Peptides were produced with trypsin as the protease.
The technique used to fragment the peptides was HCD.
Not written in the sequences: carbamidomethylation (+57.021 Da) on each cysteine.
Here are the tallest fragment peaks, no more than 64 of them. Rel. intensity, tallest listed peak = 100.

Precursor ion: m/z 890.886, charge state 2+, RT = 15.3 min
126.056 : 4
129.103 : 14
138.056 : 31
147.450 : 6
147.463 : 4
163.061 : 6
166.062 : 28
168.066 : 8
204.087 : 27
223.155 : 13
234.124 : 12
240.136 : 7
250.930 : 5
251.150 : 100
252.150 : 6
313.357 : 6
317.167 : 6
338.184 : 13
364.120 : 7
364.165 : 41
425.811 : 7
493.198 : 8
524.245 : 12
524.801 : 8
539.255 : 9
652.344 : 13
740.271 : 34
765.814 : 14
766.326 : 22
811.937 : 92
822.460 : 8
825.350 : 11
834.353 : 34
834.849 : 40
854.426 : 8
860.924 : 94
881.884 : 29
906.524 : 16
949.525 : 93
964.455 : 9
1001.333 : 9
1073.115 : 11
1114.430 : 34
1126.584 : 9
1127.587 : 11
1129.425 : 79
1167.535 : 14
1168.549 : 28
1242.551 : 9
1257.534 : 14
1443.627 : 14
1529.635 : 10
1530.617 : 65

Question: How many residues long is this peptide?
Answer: A total of 15 residues.

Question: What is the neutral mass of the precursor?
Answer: (m/z − 1.00728) × 2 = 1779.757 Da.

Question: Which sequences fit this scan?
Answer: IHSGEKPYECSECGK (confidence 98%)

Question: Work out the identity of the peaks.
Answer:
| m/z | ion |
|---|---|
| 129.103 | y1-H2O |
| 223.155 | a2 |
| 251.150 | b2 |
| 338.184 | b3 |
| 364.165 | y3 |
| 524.245 | b5 |
| 652.344 | b6 |
| 740.271 | y6 |
| 765.814 | y13++ |
| 825.350 | y14-H2O++ |
| 834.353 | y14++ |
| 834.849 | y14++ isotope |
| 881.884 | p-H2O++ |
| 1129.425 | y9 |
| 1257.534 | y10 |
| 1530.617 | y13 |

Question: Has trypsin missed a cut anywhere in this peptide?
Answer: Missed sites: 0.

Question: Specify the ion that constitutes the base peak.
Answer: m/z 251.150 is b2: the first 2 residues (IH), charge 1+.

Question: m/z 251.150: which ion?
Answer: The peak at m/z 251.150 is assigned to b2, which represents the first 2 residues (IH), charge 1+.

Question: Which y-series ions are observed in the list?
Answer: y3, y6, y9, y10, y13 and y14.